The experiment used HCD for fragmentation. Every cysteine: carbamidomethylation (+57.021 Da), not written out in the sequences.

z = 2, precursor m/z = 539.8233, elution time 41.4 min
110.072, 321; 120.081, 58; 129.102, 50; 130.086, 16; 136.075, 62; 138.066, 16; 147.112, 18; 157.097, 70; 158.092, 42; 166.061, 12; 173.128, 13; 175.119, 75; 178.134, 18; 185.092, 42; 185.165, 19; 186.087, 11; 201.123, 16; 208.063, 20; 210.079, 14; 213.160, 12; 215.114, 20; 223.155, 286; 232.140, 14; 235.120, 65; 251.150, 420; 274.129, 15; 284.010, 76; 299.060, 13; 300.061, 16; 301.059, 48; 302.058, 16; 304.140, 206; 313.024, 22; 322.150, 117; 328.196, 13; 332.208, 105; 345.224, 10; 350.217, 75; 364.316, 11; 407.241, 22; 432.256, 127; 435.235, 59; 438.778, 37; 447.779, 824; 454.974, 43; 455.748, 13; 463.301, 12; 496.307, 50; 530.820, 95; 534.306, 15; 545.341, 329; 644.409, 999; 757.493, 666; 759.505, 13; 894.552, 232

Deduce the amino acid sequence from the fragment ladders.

The precursor m/z of 539.8233 at charge 2+ translates to a neutral mass of 1077.632 Da.

Start at 19.018 (water plus a proton) and follow the y series from the C-terminus:
y1 175.119: +156.101 = R
y2 232.140: +57.021 = G
y3 345.224: +113.084 = L/I
y4 432.256: +87.032 = S
y5 545.341: +113.085 = L/I
y6 644.409: +99.068 = V
y7 757.493: +113.084 = L/I
y8 894.552: +137.059 = H
From the end of the y ladder to the whole peptide (MH+): 184.09 = a gap consistent with P + S

b series, read from the N-terminus, starting from a proton (1.007):
b2 185.092: +184.085 = a gap consistent with P + S
b3 322.150: +137.058 = H
b4 435.235: +113.085 = L/I
b5 534.306: +99.071 = V

These steps get as far as (184.085 Da)HLVLSLGR, leaving the gaps open. Any L could be I.

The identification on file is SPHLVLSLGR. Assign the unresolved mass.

184.085 Da is SP, whose residues add up to 184.085.
Total: 1077.629 Da calculated, 1077.632 Da from the precursor.

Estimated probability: 99%
Ion assignments: 110.072 imm. H, 157.097 a2, 158.092 y1-NH3, 173.128 internal LS-CO, 175.119 y1, 185.092 b2, 185.165 internal LV-CO, 201.123 internal LS, 213.160 internal LV, 215.114 y2-NH3, 223.155 internal HL-CO, 232.140 y2, 235.120 internal PH, 251.150 internal HL, 304.140 b3-H2O, 322.150 b3, 328.196 y3-NH3, 345.224 y3, 350.217 internal HLV, 407.241 a4, 432.256 y4, 435.235 b4, 438.778 y8-H2O++, 447.779 y8++, 463.301 internal HLVL, 496.307 y9++, 530.820 precursor-H2O++, 534.306 b5, 545.341 y5, 644.409 y6, 757.493 y7, 894.552 y8